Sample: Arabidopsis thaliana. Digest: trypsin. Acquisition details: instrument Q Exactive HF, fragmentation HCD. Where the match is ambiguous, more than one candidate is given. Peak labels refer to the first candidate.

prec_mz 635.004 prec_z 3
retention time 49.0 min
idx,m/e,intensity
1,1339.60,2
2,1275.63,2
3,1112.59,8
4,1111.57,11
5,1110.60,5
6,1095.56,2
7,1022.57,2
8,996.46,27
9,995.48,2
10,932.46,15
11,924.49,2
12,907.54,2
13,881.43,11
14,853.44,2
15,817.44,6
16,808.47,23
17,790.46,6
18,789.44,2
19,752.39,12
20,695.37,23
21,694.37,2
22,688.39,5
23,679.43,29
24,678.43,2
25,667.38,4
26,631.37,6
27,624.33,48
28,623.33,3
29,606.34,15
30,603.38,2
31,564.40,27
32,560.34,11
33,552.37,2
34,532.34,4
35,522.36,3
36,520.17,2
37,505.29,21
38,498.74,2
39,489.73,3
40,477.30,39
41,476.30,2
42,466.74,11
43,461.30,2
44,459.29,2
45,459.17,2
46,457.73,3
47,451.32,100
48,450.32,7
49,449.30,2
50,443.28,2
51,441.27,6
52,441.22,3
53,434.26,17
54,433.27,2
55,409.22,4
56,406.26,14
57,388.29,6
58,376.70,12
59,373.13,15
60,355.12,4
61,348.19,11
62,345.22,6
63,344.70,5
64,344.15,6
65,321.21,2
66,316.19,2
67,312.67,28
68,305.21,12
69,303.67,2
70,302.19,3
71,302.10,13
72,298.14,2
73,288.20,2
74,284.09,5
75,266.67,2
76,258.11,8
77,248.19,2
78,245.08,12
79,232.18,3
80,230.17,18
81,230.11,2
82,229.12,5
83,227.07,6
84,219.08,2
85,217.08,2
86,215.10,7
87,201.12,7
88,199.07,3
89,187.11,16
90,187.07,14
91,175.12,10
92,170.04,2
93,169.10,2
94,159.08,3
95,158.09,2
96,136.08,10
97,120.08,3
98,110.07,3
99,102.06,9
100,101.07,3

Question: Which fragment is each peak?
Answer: immonium E = 102.06, int(GE-CO) = 159.08, int(GE) = 187.07, int(DV-CO) = 187.11, int(VE-CO) = 201.12, int(DV) = 215.10, int(ED-CO) = 217.08, int(AM(+15.99)) = 219.08, int(ED-H2O) = 227.07, int(VE) = 229.12, int(ED) = 245.08, int(AGE) = 258.11, int(GED-H2O) = 284.09, int(GED) = 302.10, intact tag = 305.21, int(EDV) = 344.15, int(AGED) = 373.13, b1 = 406.26, a2 = 449.30, y1 = 451.32, int(DVED) = 459.17, b2-H2O = 459.29, b2 = 477.30, b3-CH4SO = 560.34, y2 = 564.40, b3 = 624.33, b4-CH4SO = 631.37, a4 = 667.38, y3 = 679.43, b5-CH4SO = 688.39, b4 = 695.37, b5 = 752.39, y4-H2O = 790.46, y4 = 808.47, b6-CH4SO = 817.44, a6 = 853.44, b6 = 881.43, y5 = 907.54, b7-CH4SO = 932.46, b7 = 996.46, y6 = 1022.57, b10 = 1339.60

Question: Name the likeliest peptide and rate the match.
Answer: (+304.21)-TAM(+15.99)AGEDVEDIK(+304.21)
Chance of being right: 0.99

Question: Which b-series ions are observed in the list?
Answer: b1, b2, b3, b4, b5, b6, b7 and b10.

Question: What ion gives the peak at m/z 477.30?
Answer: Peak m/z 477.30 -> b2: the first 2 residues (TA), charge 1+.